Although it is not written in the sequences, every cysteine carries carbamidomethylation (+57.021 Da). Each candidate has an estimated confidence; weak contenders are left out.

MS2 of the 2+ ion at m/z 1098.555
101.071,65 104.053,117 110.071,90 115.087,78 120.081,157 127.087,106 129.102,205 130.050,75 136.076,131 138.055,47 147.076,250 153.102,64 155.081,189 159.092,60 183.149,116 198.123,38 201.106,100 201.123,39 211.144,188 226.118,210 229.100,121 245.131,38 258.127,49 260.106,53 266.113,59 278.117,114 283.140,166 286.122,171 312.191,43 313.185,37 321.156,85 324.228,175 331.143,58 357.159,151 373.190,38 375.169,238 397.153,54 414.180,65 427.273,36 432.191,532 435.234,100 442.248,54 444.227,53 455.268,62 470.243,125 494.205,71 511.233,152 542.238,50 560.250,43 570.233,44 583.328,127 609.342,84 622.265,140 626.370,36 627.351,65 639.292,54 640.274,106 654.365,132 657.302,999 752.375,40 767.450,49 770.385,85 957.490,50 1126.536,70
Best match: MATPLLMQALPMGALPQGPMQ
Chance of being right: 99%
PTMs: none
Chemical formula: C96H162N24O26S4
Calculated mass: 2195.0975 Da
Intensity explained: 76%
Cleavages seen: 10 of 20
Residues the ladder does not order: M1-L6, M7-A9, P11-A14
What each peak is: y1 = 147.076; y2 = 278.117; y3 = 375.169; y4 = 432.191; y5 = 560.250; y6 = 657.302; y7 = 770.385; y11 = 1126.536; b6 = 627.351; b9 = 957.490; y1-NH3 = 130.050; y2-H2O = 260.106; y3-H2O = 357.159; y4-H2O = 414.180; y6-NH3 = 640.274; b3-H2O = 286.122; b6-H2O = 609.342; GP-CO internal = 127.087; GP internal = 155.081; PL-CO internal = 183.149; PQ-CO internal = 198.123; PM-CO internal = 201.106; PL internal = 211.144; PQ internal = 226.118; PM internal = 229.100; LM internal = 245.131; PQG internal = 283.140; TPL internal = 312.191; QAL internal = 313.185; PLL internal = 324.228; MQA internal = 331.143; LMQ internal = 373.190; LMQA internal = 444.227; PLLM internal = 455.268; PMGAL internal = 470.243; PQGPM internal = 511.233; PLLMQ internal = 583.328; PLLMQA internal = 654.365; immonium Q = 101.071; immonium M = 104.053

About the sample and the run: Source species: Homo sapiens. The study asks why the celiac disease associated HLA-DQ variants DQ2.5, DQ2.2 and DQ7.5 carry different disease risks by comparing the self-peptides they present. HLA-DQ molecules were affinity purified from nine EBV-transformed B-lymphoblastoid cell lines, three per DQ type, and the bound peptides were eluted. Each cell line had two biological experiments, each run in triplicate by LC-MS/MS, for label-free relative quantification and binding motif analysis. Recorded for this sample: strain: EBV-transformed B-lymphoblastoid cell line; material: cells; medium: RPMI with 10% fetal calf serum; extract: HLA-DQ bound peptides, anti-DQ affinity purification and acid elution; method: nano-LC C18, Q Exactive data-dependent acquisition, positive mode. For these spectra the fragmentation method was HCD.